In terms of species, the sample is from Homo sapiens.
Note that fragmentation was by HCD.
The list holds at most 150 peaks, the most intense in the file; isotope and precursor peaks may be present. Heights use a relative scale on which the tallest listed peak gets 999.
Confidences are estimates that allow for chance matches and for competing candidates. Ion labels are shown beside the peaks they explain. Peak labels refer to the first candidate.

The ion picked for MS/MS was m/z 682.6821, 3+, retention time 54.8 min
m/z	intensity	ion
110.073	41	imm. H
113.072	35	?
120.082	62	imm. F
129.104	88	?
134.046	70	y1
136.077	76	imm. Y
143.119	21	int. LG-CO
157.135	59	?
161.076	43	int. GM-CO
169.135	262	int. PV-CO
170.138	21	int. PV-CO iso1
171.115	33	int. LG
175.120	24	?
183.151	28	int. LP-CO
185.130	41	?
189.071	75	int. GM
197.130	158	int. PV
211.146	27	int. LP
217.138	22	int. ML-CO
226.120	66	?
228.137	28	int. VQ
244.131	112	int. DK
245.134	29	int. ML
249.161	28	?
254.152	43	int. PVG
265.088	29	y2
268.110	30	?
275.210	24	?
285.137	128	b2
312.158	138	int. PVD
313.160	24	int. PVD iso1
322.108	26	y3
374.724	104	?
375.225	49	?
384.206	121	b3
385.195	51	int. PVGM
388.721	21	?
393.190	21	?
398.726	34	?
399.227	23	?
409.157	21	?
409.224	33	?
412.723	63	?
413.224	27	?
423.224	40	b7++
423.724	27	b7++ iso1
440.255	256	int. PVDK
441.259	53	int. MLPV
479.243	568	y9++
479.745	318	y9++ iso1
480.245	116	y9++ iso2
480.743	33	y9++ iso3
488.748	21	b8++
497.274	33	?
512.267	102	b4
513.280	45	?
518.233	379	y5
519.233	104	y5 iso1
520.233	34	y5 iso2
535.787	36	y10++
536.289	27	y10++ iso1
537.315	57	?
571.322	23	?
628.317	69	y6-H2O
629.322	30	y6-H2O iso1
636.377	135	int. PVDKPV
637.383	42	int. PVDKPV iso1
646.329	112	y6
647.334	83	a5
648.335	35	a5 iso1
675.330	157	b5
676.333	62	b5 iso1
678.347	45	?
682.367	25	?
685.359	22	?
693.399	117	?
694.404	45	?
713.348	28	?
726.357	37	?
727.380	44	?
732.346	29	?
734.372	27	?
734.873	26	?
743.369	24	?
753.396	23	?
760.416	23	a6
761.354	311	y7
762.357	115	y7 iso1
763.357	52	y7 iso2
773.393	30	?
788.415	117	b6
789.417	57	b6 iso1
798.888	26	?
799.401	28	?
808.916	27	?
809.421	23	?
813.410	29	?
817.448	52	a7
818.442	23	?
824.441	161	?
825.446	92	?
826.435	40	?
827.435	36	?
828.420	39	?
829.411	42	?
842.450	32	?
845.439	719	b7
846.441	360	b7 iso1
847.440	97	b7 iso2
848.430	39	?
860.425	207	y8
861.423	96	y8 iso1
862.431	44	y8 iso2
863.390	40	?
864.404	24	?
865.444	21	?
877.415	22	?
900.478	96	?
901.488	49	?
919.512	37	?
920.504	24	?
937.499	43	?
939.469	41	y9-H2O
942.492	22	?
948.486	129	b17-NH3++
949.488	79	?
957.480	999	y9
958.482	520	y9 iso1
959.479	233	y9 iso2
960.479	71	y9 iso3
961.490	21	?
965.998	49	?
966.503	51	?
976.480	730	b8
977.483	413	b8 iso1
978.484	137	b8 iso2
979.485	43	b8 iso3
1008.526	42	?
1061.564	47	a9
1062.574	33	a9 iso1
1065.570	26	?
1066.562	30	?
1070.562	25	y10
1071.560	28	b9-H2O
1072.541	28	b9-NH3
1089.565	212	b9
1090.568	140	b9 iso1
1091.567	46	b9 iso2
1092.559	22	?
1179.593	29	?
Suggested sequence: FHVQYLGMLPVDKPVGMD (0.99)
Elemental formula: C94H144N22O25S2
Theoretical neutral mass: 2045.0114 Da
Precursor error: +6.4 ppm
Intensity explained: 79%
Neutral mass: 2045.024 Da
Order taken from the database: F1-H2, P14-V15